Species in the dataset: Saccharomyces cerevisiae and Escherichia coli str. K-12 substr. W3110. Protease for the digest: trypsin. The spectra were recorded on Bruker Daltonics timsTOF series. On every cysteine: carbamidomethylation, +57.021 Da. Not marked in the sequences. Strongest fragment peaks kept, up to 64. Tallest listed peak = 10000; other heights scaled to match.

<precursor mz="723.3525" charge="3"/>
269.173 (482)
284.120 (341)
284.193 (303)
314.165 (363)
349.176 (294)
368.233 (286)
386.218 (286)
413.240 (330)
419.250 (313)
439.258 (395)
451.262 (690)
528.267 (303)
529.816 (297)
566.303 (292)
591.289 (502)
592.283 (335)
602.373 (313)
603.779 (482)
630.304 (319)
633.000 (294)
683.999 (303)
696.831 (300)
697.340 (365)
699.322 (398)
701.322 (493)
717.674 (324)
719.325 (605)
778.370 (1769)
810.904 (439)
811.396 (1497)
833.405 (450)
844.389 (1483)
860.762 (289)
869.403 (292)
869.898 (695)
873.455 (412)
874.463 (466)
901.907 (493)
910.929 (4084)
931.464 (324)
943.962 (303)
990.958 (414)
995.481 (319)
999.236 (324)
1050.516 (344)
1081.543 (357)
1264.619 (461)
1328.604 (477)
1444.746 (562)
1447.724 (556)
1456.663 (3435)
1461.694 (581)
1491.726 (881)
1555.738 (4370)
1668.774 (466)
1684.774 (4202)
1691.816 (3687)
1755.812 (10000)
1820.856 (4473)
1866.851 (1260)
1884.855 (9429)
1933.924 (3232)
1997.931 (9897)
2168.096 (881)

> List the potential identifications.
AVLEAEVQM(ox)CGELRDYLR - very strong

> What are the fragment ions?
b3 at 284.193 | b4 at 413.240 | y3 at 451.262 | y9^2 at 591.289 | p-NH3^3 at 717.674 | y12^2 at 778.370 | y14-H2O^2 at 869.403 | y14-NH3^2 at 869.898 | y16-NH3^2 at 990.958 | y10 at 1328.604 | y11 at 1456.663 | y12-CH4SO at 1491.726 | y12 at 1555.738 | y13 at 1684.774 | y14-CH4SO at 1691.816 | y14 at 1755.812 | y15-CH4SO at 1820.856 | y15-H2O at 1866.851 | y15 at 1884.855 | y16 at 1997.931

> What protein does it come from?
Beta-galactosidase (lacZ, P00722, Escherichia coli), residues 239 to 256.

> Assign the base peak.
m/z 1755.812: y14, the last 14 residues (AEVQMCGELRDYLR), charge 1+.

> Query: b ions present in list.
b3 and b4.